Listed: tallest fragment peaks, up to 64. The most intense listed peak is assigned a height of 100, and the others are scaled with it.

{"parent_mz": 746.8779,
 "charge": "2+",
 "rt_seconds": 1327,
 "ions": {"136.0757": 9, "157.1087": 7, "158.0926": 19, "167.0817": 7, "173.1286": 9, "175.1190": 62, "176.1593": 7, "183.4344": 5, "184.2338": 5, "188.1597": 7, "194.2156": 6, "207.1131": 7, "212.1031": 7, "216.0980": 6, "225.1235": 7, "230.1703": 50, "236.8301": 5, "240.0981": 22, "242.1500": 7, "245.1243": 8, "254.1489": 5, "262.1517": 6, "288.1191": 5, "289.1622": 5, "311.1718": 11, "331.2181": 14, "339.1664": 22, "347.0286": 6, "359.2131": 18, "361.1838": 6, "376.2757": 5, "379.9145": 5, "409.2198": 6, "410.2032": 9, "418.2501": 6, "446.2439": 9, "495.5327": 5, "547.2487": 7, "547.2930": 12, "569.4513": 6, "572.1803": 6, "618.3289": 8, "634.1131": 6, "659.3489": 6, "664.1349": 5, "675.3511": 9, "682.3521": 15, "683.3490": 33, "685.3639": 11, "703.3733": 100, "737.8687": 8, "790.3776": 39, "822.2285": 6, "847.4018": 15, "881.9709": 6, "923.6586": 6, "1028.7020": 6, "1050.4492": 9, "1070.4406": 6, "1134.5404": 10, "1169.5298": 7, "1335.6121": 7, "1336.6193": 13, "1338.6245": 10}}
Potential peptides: {"[TMT6plex]-ESTAGDGPSTVSR": "firm, 99%"}
Modified residues: a TMT 6/10/11-plex tag on the N-terminus
Formula: C57[13C]4H102N17[15N]O25
Monoisotopic mass: 1491.7368 Da
Precursor mass error: +3.0 ppm
Explained intensity: 53%
Taxon: Mus musculus
Precursor neutral mass: 1491.741 Da
Residues whose order the peaks leave open: P8-V11
Fragment assignments:
* 175.12 = y1
* 262.15 = y2
* 703.37 = y7
* 1134.54 = y12
* 359.21 = b1
* 446.24 = b2
* 547.29 = b3
* 618.33 = b4
* 675.35 = b5
* 790.38 = b6
* 847.40 = b7
* 157.11 = y1-H2O
* 158.09 = y1-NH3
* 245.12 = y2-NH3
* 685.36 = y7-H2O
* 331.22 = a1
* 418.25 = a2
* 737.87 = precursor-H2O++
* 230.17 = whole tag

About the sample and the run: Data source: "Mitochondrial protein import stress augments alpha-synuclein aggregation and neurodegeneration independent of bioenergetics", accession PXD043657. Source organism: Mus musculus. Sample details: material: spinal cord, Triton X-100 insoluble fraction; extract: 0.5% Triton X-100 insoluble fraction. The peptides come from proteins digested with trypsin. Instrument of acquisition: Orbitrap Fusion Lumos.